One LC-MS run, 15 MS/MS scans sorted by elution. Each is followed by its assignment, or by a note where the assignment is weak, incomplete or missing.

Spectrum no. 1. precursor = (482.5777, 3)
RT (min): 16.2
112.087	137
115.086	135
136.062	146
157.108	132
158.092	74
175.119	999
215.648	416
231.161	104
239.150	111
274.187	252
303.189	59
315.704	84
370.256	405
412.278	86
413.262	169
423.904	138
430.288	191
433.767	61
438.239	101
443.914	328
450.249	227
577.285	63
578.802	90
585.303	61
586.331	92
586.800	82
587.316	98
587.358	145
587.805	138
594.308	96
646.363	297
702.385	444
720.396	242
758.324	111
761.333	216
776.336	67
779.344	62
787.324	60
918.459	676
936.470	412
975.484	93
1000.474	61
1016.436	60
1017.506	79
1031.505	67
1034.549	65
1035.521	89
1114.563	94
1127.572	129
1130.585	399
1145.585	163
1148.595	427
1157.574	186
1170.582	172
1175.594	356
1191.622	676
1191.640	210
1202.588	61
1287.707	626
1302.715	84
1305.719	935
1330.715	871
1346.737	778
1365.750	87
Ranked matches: {"(tmtpro)-RGS(ph)DTDVRR": "65%", "(tmtpro)-RGSDT(ph)DVRR": "30%"}
Same sequence; the site is what is uncertain.
Precursor neutral mass: 1444.711 Da
Peak assignments for the leading candidate: 175.12 y1, 918.46 b6-H3PO4, 702.39 b4-H3PO4, 215.65 y3++, 646.36 y5, 430.29 y3, 413.26 y3-NH3, 587.36 b3-H3PO4, 112.09 immonium R-NH3, 157.11 y1-H2O, 231.16 b1++, 587.32 b8-H3PO4++, 412.28 y3-H2O, 158.09 y1-NH3, 1016.44 b6

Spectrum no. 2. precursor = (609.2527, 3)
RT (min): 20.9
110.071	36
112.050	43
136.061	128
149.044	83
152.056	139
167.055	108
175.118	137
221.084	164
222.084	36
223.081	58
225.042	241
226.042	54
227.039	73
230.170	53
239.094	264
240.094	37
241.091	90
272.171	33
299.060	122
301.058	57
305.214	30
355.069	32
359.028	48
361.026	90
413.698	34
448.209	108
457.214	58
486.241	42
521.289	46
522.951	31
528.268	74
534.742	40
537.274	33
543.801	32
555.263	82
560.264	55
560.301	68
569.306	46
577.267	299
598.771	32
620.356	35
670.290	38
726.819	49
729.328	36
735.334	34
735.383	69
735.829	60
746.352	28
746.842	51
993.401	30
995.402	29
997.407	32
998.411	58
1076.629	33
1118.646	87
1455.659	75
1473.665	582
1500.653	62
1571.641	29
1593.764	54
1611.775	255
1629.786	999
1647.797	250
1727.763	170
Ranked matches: {"(tmtpro)-ESVDS(ph)RDS(ph)SHSR": "85%"}
Molecular formula: C59[13C]7H111N21[15N]2O33P2; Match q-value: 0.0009; Precursor neutral mass: 1824.736 Da; Residues the ladder does not order: E1-S2, S5-S8, S9-S11
Peak assignments: 175.12 y1, 555.26 y5-H3PO4, 735.38 b4, 521.29 b2, 486.24 y4, 670.29 y6-H3PO4, 110.07 immonium H, 620.36 b3, 413.70 y7-H3PO4++, 305.21 intact tag

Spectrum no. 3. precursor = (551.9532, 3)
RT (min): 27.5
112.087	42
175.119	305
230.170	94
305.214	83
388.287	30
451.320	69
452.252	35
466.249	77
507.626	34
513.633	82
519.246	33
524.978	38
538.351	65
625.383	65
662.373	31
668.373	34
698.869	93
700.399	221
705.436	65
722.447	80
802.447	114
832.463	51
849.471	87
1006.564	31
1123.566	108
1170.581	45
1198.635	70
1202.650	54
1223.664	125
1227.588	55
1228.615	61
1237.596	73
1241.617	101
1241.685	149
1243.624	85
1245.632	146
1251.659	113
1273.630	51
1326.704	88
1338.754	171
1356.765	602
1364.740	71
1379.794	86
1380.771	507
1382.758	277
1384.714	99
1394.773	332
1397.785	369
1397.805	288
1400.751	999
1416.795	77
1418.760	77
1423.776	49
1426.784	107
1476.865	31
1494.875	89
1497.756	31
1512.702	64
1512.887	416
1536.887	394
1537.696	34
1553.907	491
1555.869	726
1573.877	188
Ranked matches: {"(tmtpro)-RGTGGS(ph)ESSK(tmtpro)": "70%", "(tmtpro)-RGT(ph)GGSESSK(tmtpro)": "20%"}
Same sequence; the site is what is uncertain.
Precursor neutral mass: 1652.838 Da
Peak assignments for the leading candidate: 802.45 b6-H3PO4, 305.21 intact tag, 466.25 b7-H3PO4++, 451.32 y1, 538.35 y2, 625.38 y3, 112.09 immonium R-NH3

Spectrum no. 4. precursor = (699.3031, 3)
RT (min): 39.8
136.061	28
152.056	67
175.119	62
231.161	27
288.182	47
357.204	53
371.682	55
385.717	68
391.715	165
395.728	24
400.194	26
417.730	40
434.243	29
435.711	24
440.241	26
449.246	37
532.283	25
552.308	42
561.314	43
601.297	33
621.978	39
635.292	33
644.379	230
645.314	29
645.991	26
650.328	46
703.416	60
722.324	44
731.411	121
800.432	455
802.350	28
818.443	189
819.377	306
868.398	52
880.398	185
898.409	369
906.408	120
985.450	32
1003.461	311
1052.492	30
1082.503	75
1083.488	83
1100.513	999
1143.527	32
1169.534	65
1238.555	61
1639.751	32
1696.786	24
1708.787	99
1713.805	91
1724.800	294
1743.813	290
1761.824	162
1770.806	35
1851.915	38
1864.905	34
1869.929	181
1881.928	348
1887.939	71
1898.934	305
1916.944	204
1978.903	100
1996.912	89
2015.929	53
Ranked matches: {"(tmtpro)-RNS(ph)SS(ph)PPSPSSMNQR": "90%", "(tmtpro)-RNSS(ph)S(ph)PPSPSSMNQR": "10%"}
Same sequence; the site is what is uncertain.
Molecular formula: C71[13C]7H133N25[15N]2O34P2S; Precursor neutral mass: 2094.887 Da; Residues the ladder does not order: S4-S5, S11-Q14
Peak assignments for the leading candidate: 1100.51 y10, 898.41 b5-H3PO4, 1003.46 y9, 819.38 y7, 644.38 b3-H3PO4, 731.41 b4-H3PO4, 906.41 y8, 1083.49 y10-NH3, 1082.50 y10-H2O, 1169.53 y11-H3PO4, 175.12 y1, 371.68 b3++, 288.18 b2++, 722.32 y6, 635.29 y5, 985.45 y9-H2O, 802.35 y7-NH3, 231.16 b1++, 400.19 y3-NH3

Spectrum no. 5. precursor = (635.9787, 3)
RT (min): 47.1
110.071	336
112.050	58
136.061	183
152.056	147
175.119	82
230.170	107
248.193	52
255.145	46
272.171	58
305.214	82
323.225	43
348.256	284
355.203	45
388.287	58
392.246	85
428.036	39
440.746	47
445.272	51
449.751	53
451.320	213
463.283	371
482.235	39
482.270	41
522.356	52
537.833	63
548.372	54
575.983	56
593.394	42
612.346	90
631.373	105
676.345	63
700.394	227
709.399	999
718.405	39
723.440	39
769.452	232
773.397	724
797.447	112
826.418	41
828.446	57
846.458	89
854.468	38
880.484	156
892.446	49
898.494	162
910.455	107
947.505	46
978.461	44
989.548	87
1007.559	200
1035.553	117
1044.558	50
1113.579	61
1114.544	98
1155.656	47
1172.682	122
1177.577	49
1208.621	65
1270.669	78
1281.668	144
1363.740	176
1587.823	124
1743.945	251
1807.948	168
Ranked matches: {"(tmtpro)-SAPAS(ph)PTHPGLM(ox)SPR": "90%", "(tmtpro)-SAPASPT(ph)HPGLM(ox)SPR": "10%"}
Same sequence; the site is what is uncertain.
Molecular formula: C72[13C]7H130N21[15N]2O27PS; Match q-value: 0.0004; Precursor neutral mass: 1904.914 Da; Residues the ladder does not order: P3-A4, S5-T7, G10-S13
Peak assignments for the leading candidate: 709.40 y7-CH4SO, 773.40 y7, 463.28 b2, 110.07 immonium H, 700.39 b5-H3PO4, 898.49 b7-H3PO4, 1035.55 b8-H3PO4, 797.45 b6-H3PO4, 910.46 y8, 631.37 b4, 612.35 y6-CH4SO, 846.46 y8-CH4SO, 392.25 b1, 175.12 y1, 305.21 intact tag, 676.35 y6, 272.17 y2, 445.27 b2-H2O, 1044.56 y10-CH4SO, 1177.58 y11-H3PO4, 892.45 y8-H2O, 255.15 y2-NH3, 947.51 y9-CH4SO, 978.46 b7-H2O

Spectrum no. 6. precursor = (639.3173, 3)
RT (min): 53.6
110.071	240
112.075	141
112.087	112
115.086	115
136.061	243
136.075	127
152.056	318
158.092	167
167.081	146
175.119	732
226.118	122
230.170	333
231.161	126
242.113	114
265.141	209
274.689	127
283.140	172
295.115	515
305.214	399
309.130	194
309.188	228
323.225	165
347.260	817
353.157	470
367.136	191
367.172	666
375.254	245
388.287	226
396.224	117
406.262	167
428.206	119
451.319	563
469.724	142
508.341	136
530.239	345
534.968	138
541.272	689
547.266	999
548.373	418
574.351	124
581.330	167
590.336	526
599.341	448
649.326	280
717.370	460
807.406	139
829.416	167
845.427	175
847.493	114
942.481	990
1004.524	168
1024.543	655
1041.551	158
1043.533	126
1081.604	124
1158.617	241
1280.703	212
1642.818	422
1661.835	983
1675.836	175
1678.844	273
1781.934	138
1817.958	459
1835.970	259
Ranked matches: {"(tmtpro)-RSS(ph)GTTPQGLPGSMR": "60%", "(tmtpro)-RS(ph)SGTTPQGLPGSMR": "25%", "(tmtpro)-RSSGT(ph)TPQGLPGSMR": "5%", "(tmtpro)-RSSGTT(ph)PQGLPGSMR": "5%"}
Same sequence; the site is what is uncertain.
Precursor neutral mass: 1914.930 Da
Peak assignments for the leading candidate: 547.27 y5, 942.48 y9, 175.12 y1, 717.37 y7, 305.21 intact tag, 530.24 y5-NH3, 1158.62 b9-H3PO4, 309.19 b3-H3PO4++, 845.43 y8, 283.14 internal-PQG, 158.09 y1-NH3, 231.16 b1++, 1043.53 y10, 428.21 b5-H2O++, 396.22 internal-PQGL, 242.11 internal-PGS, 112.09 immonium R-NH3

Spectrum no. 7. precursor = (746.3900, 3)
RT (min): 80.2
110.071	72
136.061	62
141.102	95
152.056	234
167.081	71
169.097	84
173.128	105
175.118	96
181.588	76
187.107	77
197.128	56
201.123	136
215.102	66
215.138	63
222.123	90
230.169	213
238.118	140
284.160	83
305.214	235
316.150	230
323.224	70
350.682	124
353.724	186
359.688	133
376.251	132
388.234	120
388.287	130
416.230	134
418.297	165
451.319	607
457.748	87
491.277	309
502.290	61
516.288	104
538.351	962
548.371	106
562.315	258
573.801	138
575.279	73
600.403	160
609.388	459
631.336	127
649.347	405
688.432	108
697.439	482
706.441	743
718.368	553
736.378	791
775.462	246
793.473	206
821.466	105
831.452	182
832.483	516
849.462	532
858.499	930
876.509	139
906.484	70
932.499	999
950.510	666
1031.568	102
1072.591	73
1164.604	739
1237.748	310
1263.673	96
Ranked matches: {"(tmtpro)-ADASSLTVDVTS(ph)PASK(tmtpro)": "90%", "(tmtpro)-ADASSLTVDVT(ph)SPASK(tmtpro)": "10%"}
Same sequence; the site is what is uncertain.
Molecular formula: C80[13C]14H160N19[15N]4O36P; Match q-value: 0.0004; Precursor neutral mass: 2236.148 Da; Residues the ladder does not order: V8-D9, T11-S12
Peak assignments for the leading candidate: 932.50 b7-H2O, 538.35 y2, 736.38 b5, 706.44 y4, 1164.60 b9, 950.51 b7, 451.32 y1, 718.37 b5-H2O, 849.46 b6, 609.39 y3, 649.35 b4, 491.28 b2, 562.32 b3, 775.46 y5-H3PO4, 305.21 intact tag, 316.15 internal-TVD, 353.72 y4++, 831.45 b6-H2O, 876.51 y6-H3PO4, 201.12 internal-SL, 376.25 b1, 631.34 b4-H2O, 388.23 y5-H3PO4++, 688.43 y4-H2O, 173.13 internal-SL-CO, 821.47 a6, 1031.57 b8-H2O, 1263.67 b10, 141.10 internal-PA-CO, 169.10 internal-PA, 187.11 internal-VD-CO, 215.10 internal-VD, 215.14 internal-LT, 197.13 internal-LT-H2O

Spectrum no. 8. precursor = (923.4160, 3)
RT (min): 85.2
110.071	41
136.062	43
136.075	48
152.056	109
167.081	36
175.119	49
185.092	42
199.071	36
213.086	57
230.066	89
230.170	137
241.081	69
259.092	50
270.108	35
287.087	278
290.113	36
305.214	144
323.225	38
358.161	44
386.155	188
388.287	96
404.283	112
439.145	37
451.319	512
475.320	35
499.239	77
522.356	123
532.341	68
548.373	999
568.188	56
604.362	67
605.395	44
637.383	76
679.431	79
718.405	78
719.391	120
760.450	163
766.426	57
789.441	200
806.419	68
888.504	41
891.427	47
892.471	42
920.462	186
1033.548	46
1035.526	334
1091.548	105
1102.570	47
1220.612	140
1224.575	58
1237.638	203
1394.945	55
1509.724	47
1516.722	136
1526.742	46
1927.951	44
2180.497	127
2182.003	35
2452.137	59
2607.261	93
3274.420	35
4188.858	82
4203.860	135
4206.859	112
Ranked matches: {"(tmtpro)-GLEDSNIS(ph)YGS(ph)YEEPDPK(tmtpro)": "40%", "(tmtpro)-GLEDSNIS(ph)YGSY(ph)EEPDPK(tmtpro)": "20%", "(tmtpro)-GLEDSNIS(ph)Y(ph)GSYEEPDPK(tmtpro)": "10%", "(tmtpro)-GLEDSNISY(ph)GS(ph)YEEPDPK(tmtpro)": "10%"}
Same sequence; the site is what is uncertain.
Precursor neutral mass: 2767.226 Da
Peak assignments for the leading candidate: 548.37 y2, 451.32 y1, 920.46 b6, 760.45 y4, 305.21 intact tag, 719.39 b4, 806.42 b5, 604.36 b3, 136.08 immonium Y, 1102.57 b8-H3PO4, 1033.55 b7, 358.16 internal-LED, 892.47 a6, 475.32 b2

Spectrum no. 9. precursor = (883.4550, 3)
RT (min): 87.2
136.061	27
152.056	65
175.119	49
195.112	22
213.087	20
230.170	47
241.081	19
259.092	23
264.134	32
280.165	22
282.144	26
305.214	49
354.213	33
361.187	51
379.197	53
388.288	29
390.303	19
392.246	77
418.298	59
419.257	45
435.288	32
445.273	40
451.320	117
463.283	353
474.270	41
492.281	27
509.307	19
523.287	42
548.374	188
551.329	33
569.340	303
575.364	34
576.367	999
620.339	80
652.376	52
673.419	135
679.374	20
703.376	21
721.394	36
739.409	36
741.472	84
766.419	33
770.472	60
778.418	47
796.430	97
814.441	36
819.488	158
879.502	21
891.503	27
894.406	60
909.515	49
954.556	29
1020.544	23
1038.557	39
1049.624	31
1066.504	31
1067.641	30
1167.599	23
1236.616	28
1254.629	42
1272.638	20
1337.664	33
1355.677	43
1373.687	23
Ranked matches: {"(tmtpro)-SALPPPSLQTSEELGST(ph)PTPVR": "95%"}
Molecular formula: C106[13C]7H188N27[15N]2O41P; Precursor neutral mass: 2647.343 Da; Residues the ladder does not order: P6-S7, Q9-L14, G15-T17, P18-V21
Peak assignments: 576.37 b3, 463.28 b2, 569.34 y5, 548.37 a3, 673.42 b4, 796.43 y8-H3PO4, 620.34 internal-PPPSLQ, 392.25 b1, 894.41 y8, 770.47 b5, 379.20 internal-PPPS, 652.38 y6-H3PO4, 305.21 intact tag, 909.52 y9-H3PO4, 175.12 y1, 1355.68 y13-H3PO4, 523.29 internal-PPSLQ, 1254.63 y12-H3PO4, 445.27 b2-H2O, 1038.56 y10-H3PO4, 739.41 y7-H3PO4, 354.21 y3-NH3, 551.33 y5-H2O, 264.13 internal-PPS-H2O, 435.29 a2, 1049.62 b8-H2O, 1067.64 b8, 954.56 b7, 492.28 internal-PPPSL, 282.14 internal-PPS, 1167.60 y11-H3PO4, 259.09 internal-EE, 195.11 internal-PP, 241.08 internal-EE-H2O

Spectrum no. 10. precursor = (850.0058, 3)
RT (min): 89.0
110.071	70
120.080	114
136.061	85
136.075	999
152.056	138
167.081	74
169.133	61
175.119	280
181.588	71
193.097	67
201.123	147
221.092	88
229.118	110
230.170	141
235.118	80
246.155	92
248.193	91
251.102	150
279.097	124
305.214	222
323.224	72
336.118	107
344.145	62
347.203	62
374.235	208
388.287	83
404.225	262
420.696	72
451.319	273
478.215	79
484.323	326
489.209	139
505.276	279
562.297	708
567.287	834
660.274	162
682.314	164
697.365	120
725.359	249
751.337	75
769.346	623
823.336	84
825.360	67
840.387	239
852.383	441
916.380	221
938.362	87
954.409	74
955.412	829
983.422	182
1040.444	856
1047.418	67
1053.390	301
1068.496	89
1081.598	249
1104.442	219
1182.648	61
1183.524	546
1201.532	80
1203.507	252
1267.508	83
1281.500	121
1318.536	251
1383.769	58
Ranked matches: {"(tmtpro)-S(ph)MGYDDLDYGMM(ox)SDYGTAR": "95%"}
Molecular formula: C97[13C]7H156N23[15N]2O41PS3; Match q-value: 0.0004; Precursor neutral mass: 2546.996 Da; Residues the ladder does not order: S1-G3, L7-D8
Peak assignments: 136.08 immonium Y, 1040.44 y10-CH4SO, 567.29 y5, 955.41 b6-H3PO4, 562.30 b3-H3PO4, 769.35 y7, 1183.52 b8-H3PO4, 852.38 y8-CH4SO, 1053.39 b6, 175.12 y1, 505.28 b2-H3PO4, 404.23 y4, 1203.51 y11-CH4SO, 1318.54 y12-CH4SO, 725.36 b4-H3PO4, 840.39 b5-H3PO4, 305.21 intact tag, 916.38 y8, 1104.44 y10, 983.42 y9-CH4SO, 682.31 y6, 660.27 b3, 251.10 internal-YD-CO, 201.12 internal-DL-CO, 279.10 internal-YD, 1281.50 b8, 229.12 internal-DL, 336.12 internal-GYD, 246.16 y2, 1068.50 b7-H3PO4, 221.09 internal-GY, 938.36 b5, 823.34 b4, 1267.51 y11, 751.34 y7-H2O, 193.10 internal-GY-CO, 1047.42 y9, 344.15 internal-DDL, 347.20 y3

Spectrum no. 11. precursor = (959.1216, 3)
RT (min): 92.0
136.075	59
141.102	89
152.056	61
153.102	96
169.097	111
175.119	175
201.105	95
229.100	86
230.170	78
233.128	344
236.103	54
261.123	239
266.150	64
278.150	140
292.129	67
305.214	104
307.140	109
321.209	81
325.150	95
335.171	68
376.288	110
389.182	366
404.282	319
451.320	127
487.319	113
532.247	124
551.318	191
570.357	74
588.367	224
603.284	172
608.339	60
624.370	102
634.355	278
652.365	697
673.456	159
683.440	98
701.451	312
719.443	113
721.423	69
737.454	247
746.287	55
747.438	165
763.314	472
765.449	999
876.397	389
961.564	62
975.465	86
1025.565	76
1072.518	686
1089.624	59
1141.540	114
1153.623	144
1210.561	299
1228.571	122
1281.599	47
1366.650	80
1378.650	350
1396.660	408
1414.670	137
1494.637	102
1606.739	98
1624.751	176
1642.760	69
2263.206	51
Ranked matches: {"(tmtpro)-VM(ox)TIPYQPMPASS(ph)PVIC(cam)AGGQDR": "95%", "(tmtpro)-VM(ox)TIPYQPMPAS(ph)SPVIC(cam)AGGQDR": "5%"}
Same sequence; the site is what is uncertain.
Molecular formula: C114[13C]7H197N30[15N]2O40PS3; Precursor neutral mass: 2874.343 Da; Residues the ladder does not order: P5-Y6, P8-M9, P10-S13, G19-D22
Peak assignments for the leading candidate: 765.45 b4, 652.37 b3, 1072.52 y10, 763.31 y7, 1396.66 y14-H3PO4, 876.40 y8, 389.18 internal-PYQ, 233.13 internal-PY-CO, 404.28 b1, 701.45 b4-CH4SO, 634.36 b3-H2O, 737.45 a4, 261.12 internal-PY, 588.37 b3-CH4SO, 551.32 b2, 1624.75 y16-H3PO4, 175.12 y1, 603.28 y6, 747.44 b4-H2O, 1153.62 b7, 532.25 y5, 1228.57 y12-H3PO4, 1141.54 y11-H3PO4, 487.32 b2-CH4SO, 169.10 internal-PA, 376.29 a1, 305.21 intact tag, 1494.64 y14, 624.37 a3, 201.11 internal-PM-CO, 141.10 internal-PA-CO, 229.10 internal-PM, 975.47 y9, 1025.57 b6, 292.13 internal-YQ, 961.56 b6-CH4SO, 1089.62 b7-CH4SO, 136.08 immonium Y, 746.29 y7-NH3

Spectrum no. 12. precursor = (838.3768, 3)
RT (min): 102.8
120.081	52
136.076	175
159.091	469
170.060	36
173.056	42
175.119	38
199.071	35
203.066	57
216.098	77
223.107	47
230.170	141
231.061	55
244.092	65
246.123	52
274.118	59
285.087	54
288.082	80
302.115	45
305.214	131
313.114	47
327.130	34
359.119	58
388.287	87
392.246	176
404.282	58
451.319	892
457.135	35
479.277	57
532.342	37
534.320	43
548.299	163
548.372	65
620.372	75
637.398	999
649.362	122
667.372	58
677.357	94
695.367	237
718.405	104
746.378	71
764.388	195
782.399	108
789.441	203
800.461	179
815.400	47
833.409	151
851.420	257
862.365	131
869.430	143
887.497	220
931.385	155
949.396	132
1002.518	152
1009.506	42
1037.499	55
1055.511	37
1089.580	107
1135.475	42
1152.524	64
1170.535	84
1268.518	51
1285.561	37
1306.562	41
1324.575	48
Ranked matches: {"(tmtpro)-SSS(ph)FSSWDDGADSYWK(tmtpro)": "95%"}
Molecular formula: C97[13C]14H156N21[15N]4O39P; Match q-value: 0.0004; Precursor neutral mass: 2512.109 Da; Residues the ladder does not order: S3-D8, D9-A11
Peak assignments: 637.40 y2, 451.32 y1, 159.09 immonium W, 695.37 b4-H3PO4, 887.50 y4, 800.46 y3, 392.25 b1, 136.08 immonium Y, 548.30 b3-H3PO4, 1002.52 y5, 869.43 b6-H3PO4, 949.40 b6-H2O, 862.37 b5-H2O, 305.21 intact tag, 782.40 b5-H3PO4, 1170.54 b8-H3PO4, 288.08 internal-DDG, 620.37 y2-NH3, 244.09 internal-DGA, 274.12 internal-SW, 359.12 internal-DDGA, 479.28 b2, 203.07 internal-DS, 231.06 internal-DD, 120.08 immonium F, 246.12 internal-SW-CO, 1268.52 b8, 302.12 internal-WD, 1135.48 b7-H2O, 173.06 internal-DG, 1055.51 b7-H3PO4, 1285.56 b9-H3PO4

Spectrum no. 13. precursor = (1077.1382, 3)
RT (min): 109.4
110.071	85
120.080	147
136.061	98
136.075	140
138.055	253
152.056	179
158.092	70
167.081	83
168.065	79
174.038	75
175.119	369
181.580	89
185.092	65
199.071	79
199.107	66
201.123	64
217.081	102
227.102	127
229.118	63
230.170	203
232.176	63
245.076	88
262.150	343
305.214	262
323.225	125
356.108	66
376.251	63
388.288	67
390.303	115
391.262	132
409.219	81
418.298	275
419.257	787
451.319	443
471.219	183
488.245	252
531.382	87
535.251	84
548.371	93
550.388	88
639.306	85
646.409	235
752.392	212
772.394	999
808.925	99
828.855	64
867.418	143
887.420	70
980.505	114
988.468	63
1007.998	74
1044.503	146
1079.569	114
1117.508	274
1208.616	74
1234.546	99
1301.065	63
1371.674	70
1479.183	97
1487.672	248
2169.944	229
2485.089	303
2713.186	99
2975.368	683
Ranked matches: {"(tmtpro)-NPPPQDY(ph)ESDDESYEVLDLTEYAR": "70%", "(tmtpro)-NPPPQDYES(ph)DDESYEVLDLTEYAR": "10%", "(tmtpro)-NPPPQDYESDDES(ph)YEVLDLTEYAR": "10%"}
Same sequence; the site is what is uncertain.
Precursor neutral mass: 3228.393 Da
Peak assignments for the leading candidate: 419.26 b1, 175.12 y1, 305.21 intact tag, 752.39 y6, 867.42 y7, 136.08 immonium Y, 391.26 a1, 980.51 y8, 1079.57 y9, 639.31 y5, 535.25 internal-PPPQD, 409.22 y3, 1208.62 y10, 1371.67 y11, 158.09 y1-NH3

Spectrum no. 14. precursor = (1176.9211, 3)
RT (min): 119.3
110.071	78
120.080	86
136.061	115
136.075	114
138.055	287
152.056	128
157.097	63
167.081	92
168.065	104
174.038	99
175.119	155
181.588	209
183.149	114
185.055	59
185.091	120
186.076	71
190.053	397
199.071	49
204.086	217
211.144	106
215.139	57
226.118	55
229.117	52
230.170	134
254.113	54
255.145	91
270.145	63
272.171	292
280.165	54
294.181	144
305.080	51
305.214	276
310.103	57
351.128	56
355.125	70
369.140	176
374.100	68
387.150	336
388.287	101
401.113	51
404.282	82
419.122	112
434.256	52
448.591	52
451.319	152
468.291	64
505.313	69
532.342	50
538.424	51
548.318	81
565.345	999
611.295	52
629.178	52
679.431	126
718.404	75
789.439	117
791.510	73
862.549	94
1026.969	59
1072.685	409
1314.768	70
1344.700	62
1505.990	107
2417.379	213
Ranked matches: {"(ac)-M(ox)DNPSSDPLPSTLS(ph)GEEEK(tmtpro)PLALLPPVPR": "35%", "(ac)-M(ox)DNPSSDPLPS(ph)TLSGEEEK(tmtpro)PLALLPPVPR": "25%", "(ac)-M(ox)DNPSSDPLPST(ph)LSGEEEK(tmtpro)PLALLPPVPR": "15%", "(ac)-M(ox)DNPSS(ph)DPLPSTLSGEEEK(tmtpro)PLALLPPVPR": "5%"}
Same sequence; the site is what is uncertain.
Precursor neutral mass: 3527.741 Da
Peak assignments for the leading candidate: 565.35 y5, 1072.69 y10, 190.05 b1, 387.15 internal-PSSD, 272.17 y2, 305.21 intact tag, 175.12 y1, 294.18 internal-PPV, 419.12 b3, 862.55 y8, 255.15 y2-NH3, 548.32 y5-NH3, 791.51 y7, 355.13 b3-CH4SO, 468.29 y4, 401.11 b3-H2O, 305.08 b2

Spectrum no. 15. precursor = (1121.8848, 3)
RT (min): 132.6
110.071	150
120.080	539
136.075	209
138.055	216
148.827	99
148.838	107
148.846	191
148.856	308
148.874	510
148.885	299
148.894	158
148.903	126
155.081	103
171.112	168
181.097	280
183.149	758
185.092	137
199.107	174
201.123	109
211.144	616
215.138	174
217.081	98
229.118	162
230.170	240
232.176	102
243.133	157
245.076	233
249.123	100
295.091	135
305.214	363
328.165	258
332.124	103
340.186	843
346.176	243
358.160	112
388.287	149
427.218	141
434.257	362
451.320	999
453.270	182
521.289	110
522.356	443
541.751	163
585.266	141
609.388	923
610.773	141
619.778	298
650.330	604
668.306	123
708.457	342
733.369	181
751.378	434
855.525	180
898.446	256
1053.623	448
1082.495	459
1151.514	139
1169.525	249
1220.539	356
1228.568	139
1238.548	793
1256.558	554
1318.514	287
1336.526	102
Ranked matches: {"(tmtpro)-ESETFS(ph)DSSPIEIIDEFPTFVSAK(tmtpro)": "95%"}
Molecular formula: C136[13C]14H230N27[15N]4O53P; Precursor neutral mass: 3362.633 Da; Residues the ladder does not order: S6-F17, P18-T19
Peak assignments: 451.32 y1, 609.39 y3, 340.19 internal-PIE, 650.33 b3, 1256.56 b9-H3PO4, 120.08 immonium F, 1082.50 b7-H3PO4, 1053.62 y7, 522.36 y2, 751.38 b4, 305.21 intact tag, 434.26 b1, 708.46 y4, 328.17 internal-FPT-H2O, 898.45 b5, 1169.53 b8-H3PO4, 346.18 internal-FPT, 453.27 internal-PIEI, 733.37 b4-H2O, 855.53 y5, 427.22 internal-SPIE, 358.16 internal-IDE, 521.29 b2, 1336.53 b9-H2O

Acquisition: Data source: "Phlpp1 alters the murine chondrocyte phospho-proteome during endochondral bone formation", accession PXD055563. This one is from Mus musculus. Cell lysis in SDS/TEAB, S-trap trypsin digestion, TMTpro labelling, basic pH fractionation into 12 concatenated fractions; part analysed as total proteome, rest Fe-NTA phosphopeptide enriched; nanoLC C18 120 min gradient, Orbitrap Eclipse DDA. Recorded for this sample: material: chondrocytes; extract: phosphopeptide enriched (Fe-NTA); fraction: 07. Protease: trypsin.